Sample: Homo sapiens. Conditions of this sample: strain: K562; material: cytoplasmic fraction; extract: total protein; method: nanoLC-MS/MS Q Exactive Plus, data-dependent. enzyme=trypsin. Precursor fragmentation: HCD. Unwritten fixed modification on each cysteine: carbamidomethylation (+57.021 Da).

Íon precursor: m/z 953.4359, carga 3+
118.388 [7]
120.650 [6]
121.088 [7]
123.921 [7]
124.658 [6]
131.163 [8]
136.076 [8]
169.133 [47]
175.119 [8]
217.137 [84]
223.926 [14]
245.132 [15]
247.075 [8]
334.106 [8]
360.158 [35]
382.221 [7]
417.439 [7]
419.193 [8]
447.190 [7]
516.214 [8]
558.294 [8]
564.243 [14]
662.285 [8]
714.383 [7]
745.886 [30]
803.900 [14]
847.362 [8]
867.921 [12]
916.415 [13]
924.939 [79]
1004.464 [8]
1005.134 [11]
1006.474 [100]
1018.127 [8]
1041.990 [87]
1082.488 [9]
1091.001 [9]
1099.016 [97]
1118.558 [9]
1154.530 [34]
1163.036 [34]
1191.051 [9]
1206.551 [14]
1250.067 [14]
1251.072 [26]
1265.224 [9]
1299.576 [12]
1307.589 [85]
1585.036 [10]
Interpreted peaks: [(136.076, "immonium Y"), (175.119, "y1"), (217.137, "a2"), (245.132, "b2"), (247.075, "MD internal"), (334.106, "MDS internal"), (360.158, "b3"), (419.193, "a4"), (447.190, "b4"), (516.214, "b5-H2O"), (564.243, "y4"), (662.285, "b6"), (745.886, "y13^2"), (847.362, "b8"), (867.921, "y15^2"), (924.939, "y16^2"), (1006.474, "y17^2"), (1041.990, "y18^2"), (1099.016, "y19^2"), (1118.558, "y9"), (1154.530, "y20-NH3^2"), (1163.036, "y20^2"), (1206.551, "y21^2"), (1250.067, "y22^2"), (1307.589, "y23^2")]
Candidate peptides:
1) IMDSSQNAYNEDTSALVARLDEMER 99%
Mods: none
Theoretical neutral mass: 2857.2858 Da
From protein: DNA replication complex GINS protein PSF3 (GINS3, Q9BRX5)
Organism: Homo sapiens
Observed mass: 2857.286 Da